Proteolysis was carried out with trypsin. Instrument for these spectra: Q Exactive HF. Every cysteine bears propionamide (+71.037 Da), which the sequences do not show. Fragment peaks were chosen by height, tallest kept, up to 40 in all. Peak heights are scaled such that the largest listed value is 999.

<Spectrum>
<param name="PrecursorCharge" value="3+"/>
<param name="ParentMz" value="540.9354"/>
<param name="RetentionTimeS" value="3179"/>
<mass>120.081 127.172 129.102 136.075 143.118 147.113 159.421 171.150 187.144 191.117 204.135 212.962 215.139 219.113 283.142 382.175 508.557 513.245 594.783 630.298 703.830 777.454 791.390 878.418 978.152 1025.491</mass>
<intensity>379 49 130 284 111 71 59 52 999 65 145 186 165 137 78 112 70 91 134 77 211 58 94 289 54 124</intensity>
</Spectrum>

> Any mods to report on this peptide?
None.

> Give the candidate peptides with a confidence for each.
TIFAYFSGSKDAEGK [99%]

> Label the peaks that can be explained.
mz,ion
120.081,imm(F)
129.102,y1-H2O
136.075,imm(Y)
147.113,y1
187.144,a2
191.117,int FA-CO
204.135,y2
215.139,b2
219.113,int FA
382.175,int FAY
513.245,y10++
594.783,y11++
630.298,y12++
703.830,y13++
791.390,y8
878.418,y9
1025.491,y10